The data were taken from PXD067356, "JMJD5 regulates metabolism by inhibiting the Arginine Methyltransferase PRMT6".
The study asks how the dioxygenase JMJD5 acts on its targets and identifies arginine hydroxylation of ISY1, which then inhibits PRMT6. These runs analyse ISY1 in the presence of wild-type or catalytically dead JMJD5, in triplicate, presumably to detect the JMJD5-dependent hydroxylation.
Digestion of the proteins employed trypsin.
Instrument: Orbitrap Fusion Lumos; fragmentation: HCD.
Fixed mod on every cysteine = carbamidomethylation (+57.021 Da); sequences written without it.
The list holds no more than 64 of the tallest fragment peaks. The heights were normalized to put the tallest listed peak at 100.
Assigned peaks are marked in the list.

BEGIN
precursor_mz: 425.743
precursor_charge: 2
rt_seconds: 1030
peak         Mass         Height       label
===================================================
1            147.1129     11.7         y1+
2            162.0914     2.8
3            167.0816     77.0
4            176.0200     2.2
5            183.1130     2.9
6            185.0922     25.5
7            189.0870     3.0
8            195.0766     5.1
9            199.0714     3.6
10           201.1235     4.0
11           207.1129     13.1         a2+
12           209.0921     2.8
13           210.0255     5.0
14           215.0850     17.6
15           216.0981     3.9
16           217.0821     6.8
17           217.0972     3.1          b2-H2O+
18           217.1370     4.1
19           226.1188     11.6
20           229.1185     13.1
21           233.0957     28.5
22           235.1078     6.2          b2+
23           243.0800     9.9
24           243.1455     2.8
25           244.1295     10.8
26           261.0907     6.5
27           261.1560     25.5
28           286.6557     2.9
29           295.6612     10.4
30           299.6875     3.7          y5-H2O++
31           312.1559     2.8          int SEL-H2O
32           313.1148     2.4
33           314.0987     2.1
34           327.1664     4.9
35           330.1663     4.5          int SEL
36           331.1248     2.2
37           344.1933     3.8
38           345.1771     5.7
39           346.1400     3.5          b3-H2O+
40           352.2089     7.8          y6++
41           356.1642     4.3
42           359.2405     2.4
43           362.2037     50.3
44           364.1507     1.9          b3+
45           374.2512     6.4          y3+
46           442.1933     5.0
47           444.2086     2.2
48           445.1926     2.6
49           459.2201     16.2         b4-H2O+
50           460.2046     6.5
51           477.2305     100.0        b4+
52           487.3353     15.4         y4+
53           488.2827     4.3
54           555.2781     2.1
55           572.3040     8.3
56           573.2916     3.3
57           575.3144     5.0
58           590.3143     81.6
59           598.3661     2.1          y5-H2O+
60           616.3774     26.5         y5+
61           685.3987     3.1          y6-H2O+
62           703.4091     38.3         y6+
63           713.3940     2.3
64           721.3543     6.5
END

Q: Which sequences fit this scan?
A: {"FSELARK": "almost certain"}

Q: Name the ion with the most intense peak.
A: At m/z 477.2305 the ion is b4+, which denotes the first 4 residues (FSEL), charge 1+.

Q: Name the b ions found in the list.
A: b2, b3 and b4.

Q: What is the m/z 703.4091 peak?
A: The m/z 703.4091 peak is y6+, meaning the last 6 residues (SELARK), charge 1+.

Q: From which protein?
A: Retroelement silencing factor 1 (RESF1, Q9HCM1, Homo sapiens), residues 407 to 413; number of other genes with the same peptide: 1.